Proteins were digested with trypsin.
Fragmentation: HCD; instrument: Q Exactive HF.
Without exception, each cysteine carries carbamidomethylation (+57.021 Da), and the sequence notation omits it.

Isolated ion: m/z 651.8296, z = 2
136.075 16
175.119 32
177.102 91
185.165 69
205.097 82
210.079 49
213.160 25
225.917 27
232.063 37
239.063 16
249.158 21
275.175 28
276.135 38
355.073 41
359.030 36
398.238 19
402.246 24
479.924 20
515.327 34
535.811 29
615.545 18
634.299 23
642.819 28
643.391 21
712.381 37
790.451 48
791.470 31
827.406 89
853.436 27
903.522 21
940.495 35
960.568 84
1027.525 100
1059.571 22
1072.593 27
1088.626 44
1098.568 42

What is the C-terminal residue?
It is arginine (R).

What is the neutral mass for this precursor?
Multiplying (m/z − 1.00728) by 2 gives a neutral mass of 1301.645 Da.

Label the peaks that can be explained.
136.075: imm. Y, 175.119: y1, 177.102: a2, 205.097: b2, 276.135: b3, 642.819: p-H2O^2, 712.381: y5, 827.406: y6, 940.495: y7, 1027.525: y8, 1098.568: y9

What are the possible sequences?
GFASLDYNFIR (confidence 99%)
Further peaks fit a co-eluting peptide: VIQGLFQIVQR, 2+, precursor 650.89. Ions: 213.160: b2, 398.238: b4, 402.246: y3, 643.391: y5, 960.568: y8, 1088.626: y9